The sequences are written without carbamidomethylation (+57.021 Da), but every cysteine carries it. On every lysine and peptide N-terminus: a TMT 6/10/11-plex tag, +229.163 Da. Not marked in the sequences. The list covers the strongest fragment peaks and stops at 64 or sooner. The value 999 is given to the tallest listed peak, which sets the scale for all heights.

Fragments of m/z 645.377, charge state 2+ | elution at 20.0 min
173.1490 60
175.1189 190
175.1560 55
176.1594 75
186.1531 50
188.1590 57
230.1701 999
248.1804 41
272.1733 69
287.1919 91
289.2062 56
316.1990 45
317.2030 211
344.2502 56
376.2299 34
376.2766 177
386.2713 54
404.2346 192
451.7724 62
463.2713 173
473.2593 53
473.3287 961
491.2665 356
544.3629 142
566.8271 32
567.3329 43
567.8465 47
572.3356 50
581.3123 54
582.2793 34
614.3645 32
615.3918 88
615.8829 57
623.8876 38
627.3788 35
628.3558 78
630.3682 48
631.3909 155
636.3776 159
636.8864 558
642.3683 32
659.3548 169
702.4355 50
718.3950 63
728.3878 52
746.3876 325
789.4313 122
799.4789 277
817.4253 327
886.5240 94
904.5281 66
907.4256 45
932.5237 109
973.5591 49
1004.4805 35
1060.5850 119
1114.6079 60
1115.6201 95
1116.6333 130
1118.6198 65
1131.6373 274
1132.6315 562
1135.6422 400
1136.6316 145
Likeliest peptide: SSSPASAPK - very high, 99%
Formula: C50[13C]8H98N12[15N]2O18
Share of listed intensity explained: 56%
Protein's organism: Mus musculus
Neutral mass: 1288.739 Da
Cleavage: one end was not made by the enzyme
Ions assigned: [(230.17, "whole tag"), (289.21, "a1"), (316.20, "y4(2+)"), (317.20, "b1"), (376.28, "y1"), (404.23, "b2"), (463.27, "a3"), (473.26, "b3-18"), (473.33, "y2"), (491.27, "b3"), (544.36, "y3"), (614.36, "y4-17"), (631.39, "y4"), (636.38, "prec-18(2+)"), (659.35, "b5"), (702.44, "y5"), (718.40, "a6"), (728.39, "b6-18"), (746.39, "b6"), (789.43, "a7"), (799.48, "y6"), (817.43, "b7"), (886.52, "y7"), (973.56, "y8")]

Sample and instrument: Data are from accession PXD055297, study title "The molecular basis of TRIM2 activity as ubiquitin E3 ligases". The study's record names Homo sapiens and Mus musculus. The study identifies ubiquitination substrates of the E3 ligase TRIM2 with ubiquitin-specific proximity labelling and TMT proteomics in transfected HEK293-T cells, maps TMEM106B ubiquitination sites and interactors, and profiles the full proteome of wild type versus TRIM2/TRIM3 double knockout mouse stem cell-derived neurons. Recorded for this sample: method: TMT isobaric labelling, high pH reversed-phase fractionation, nanoLC-MS/MS DDA; fraction: fraction 10. The digesting enzyme was trypsin. Fragmentation = HCD.